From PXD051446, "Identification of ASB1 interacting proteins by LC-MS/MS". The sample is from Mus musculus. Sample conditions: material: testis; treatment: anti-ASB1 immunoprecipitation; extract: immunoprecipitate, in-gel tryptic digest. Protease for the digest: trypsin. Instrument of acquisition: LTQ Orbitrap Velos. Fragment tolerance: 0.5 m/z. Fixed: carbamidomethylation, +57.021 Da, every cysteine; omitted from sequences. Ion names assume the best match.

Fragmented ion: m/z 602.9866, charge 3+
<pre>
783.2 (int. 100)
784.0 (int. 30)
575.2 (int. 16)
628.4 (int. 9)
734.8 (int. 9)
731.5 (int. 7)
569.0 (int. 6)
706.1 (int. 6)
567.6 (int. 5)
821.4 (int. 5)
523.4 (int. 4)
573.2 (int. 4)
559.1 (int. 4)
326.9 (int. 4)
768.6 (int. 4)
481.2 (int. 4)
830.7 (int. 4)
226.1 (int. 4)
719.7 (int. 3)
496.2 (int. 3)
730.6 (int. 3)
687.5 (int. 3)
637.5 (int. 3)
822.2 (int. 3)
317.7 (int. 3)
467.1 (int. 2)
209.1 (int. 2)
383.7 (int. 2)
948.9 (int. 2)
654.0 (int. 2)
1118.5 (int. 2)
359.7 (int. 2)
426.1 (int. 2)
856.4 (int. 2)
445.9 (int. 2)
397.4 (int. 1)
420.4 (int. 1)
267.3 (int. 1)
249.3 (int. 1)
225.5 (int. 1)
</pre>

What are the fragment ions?
y7^2 (317.7) | y8 (731.5) | y15^2 (706.1) | y16^2 (734.8) | y17^2 (783.2) | b2-17 (226.1)

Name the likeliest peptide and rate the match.
NKPGPPAANTKPNSAGSAK
ID confidence: 0.99

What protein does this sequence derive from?
Coiled-coil domain-containing protein 13 (Ccdc13, D3YV10), residues 616 to 634.

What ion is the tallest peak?
That peak, m/z 783.2, is y17^2: the last 17 residues (PGPPAANTKPNSAGSAK), charge 2+.

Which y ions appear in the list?
y7, y8, y15, y16 and y17.

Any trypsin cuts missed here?
No, none.